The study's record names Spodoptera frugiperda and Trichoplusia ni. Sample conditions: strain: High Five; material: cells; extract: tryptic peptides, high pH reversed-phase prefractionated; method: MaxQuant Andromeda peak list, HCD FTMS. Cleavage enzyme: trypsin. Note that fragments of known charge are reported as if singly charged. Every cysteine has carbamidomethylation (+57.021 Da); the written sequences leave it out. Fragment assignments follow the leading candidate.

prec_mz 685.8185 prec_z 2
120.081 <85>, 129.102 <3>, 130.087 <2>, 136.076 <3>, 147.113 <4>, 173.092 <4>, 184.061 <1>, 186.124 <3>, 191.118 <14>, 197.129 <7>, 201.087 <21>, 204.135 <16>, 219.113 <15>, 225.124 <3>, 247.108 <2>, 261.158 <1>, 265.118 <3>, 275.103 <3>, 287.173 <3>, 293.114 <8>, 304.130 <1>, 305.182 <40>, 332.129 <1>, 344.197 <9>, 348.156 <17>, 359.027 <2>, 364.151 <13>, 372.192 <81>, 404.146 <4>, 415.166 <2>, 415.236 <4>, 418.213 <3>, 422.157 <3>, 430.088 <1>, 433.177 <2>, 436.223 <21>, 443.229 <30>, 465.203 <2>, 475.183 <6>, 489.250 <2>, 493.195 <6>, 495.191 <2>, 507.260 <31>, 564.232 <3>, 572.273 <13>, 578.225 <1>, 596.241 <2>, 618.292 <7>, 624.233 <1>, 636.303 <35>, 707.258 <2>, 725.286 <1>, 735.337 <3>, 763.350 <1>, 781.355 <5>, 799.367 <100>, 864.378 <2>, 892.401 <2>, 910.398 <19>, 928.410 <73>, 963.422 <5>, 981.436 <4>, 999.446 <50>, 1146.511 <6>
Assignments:
y1 +K	147.11
y2 +G	204.14
y3 +T	305.18
y4 +M	436.22
y5 +A	507.26
y6 +E	636.30
y7 +Y	799.37
y8 +E	928.41
y9 +A	999.45
y10 +F	1146.51
b2 +[Gln->pyro-Glu]-QI	225.12
b3 +F	372.19
b4 +A	443.23
b5 +E	572.27
b6 +Y	735.34
b7 +E	864.38
y1-18	129.10
y1-17	130.09
y2-18	186.12
y3-18	287.17
y4-18	418.21
y5-18	489.25
y6-18	618.29
y7-18	781.36
y8-18	910.40
y9-18	981.44
a2	197.13
a3	344.20
a4	415.24
int AE-28	173.09
int FA-28	191.12
int AE	201.09
int FA	219.11
int IF	261.16
int EY-28	265.12
int EY-18	275.10
int EY	293.11
int AMT	304.13
int EAM	332.13
int FAE	348.16
int AEY	364.15
int EYE-18	404.15
int EYE	422.16
int EAMT	433.18
int AEYE	493.20
int YEAM	495.19
Imm-F	120.08
Imm-Y	136.08
Putative peptide: [Gln->pyro-Glu]-QIFAEYEAMTGK
ID confidence: firm
Other contenders: none
Modified residues: cyclisation to pyroglutamate on the N-terminus
Chemical formula: C62H91N13O20S
Mass error: +0.0 ppm
Bonds covered: 10 of 11
Protein match: Annexin (LOC113499683, A0A7E5W5V9)
Taxon: Trichoplusia ni
Measured neutral mass: 1369.622 Da
Stretches of unproven order: Q1-I2